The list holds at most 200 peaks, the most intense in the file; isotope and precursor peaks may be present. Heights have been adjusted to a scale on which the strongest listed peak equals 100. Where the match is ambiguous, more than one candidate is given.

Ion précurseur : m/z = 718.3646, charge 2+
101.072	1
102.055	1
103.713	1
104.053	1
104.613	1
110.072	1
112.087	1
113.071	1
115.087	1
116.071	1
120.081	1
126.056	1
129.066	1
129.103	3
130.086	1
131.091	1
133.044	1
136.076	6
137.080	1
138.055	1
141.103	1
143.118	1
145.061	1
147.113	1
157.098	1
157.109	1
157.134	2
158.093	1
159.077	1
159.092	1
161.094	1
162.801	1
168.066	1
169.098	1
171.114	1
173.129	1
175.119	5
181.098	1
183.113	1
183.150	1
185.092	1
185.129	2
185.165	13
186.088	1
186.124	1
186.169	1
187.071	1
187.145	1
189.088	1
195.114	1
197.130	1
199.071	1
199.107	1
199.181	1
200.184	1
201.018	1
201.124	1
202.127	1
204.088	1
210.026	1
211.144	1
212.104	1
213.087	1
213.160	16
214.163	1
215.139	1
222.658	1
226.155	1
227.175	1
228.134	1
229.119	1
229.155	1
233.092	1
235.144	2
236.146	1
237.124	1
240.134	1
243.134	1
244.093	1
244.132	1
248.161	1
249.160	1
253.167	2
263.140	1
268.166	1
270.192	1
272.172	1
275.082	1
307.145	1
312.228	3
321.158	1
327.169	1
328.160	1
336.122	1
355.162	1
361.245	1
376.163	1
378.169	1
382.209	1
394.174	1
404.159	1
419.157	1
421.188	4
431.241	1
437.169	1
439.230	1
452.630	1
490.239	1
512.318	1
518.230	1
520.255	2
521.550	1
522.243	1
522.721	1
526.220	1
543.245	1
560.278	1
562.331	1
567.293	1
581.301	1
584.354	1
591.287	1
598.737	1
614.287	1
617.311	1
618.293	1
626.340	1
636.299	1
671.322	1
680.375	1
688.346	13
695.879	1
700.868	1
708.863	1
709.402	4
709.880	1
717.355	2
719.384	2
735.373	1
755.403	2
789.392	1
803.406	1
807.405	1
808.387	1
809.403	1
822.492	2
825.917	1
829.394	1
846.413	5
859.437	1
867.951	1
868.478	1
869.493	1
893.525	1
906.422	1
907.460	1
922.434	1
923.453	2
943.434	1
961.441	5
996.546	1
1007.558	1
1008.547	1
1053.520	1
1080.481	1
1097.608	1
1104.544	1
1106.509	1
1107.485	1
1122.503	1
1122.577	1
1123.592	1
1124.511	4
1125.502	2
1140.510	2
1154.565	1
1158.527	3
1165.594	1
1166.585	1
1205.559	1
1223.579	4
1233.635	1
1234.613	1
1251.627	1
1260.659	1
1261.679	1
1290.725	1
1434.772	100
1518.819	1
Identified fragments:
147.11 y1
307.15 y2
421.19 y3
520.26 y4
591.29 y5
688.35 y6
789.39 y7
846.41 y8
961.44 y9
1124.51 y10
1223.58 y11
213.16 b2
312.23 b3
129.10 y1-H2O
130.09 y1-NH3
404.16 y3-NH3
671.32 y6-NH3
829.39 y8-NH3
943.43 y9-H2O
1107.49 y10-NH3
1205.56 y11-H2O
185.17 a2
268.17 PAV internal
327.17 GTPA internal
336.12 YDG internal
378.17 VYD internal
382.21 PAVN internal
437.17 YDGT internal
133.04 immonium C(cam)
136.08 immonium Y
131.09 y1-NH3 isotope
137.08 immonium Y isotope
186.17 a2 isotope
214.16 b2 isotope
Plausible peptides:
  VIVYDGTPAVNC[Carbamidomethyl]K: 0.99
Mods: carbamidomethylation on C12
Elemental formula: C63H102N16O20S
Mass error: -2.1 ppm
Explained intensity: 33%
Organism: Trypanosoma brucei
Observed mass: 1434.715 Da

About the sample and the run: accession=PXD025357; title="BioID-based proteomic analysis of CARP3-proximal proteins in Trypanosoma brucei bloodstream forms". Sampled organism(s): Trypanosoma brucei. Recorded for this sample: material: cells; time: bloodstream form. Digest: trypsin. The instrument used was Q Exactive. Processing: isotope clusters collapsed and converted to charge 1; other peaks left as measured.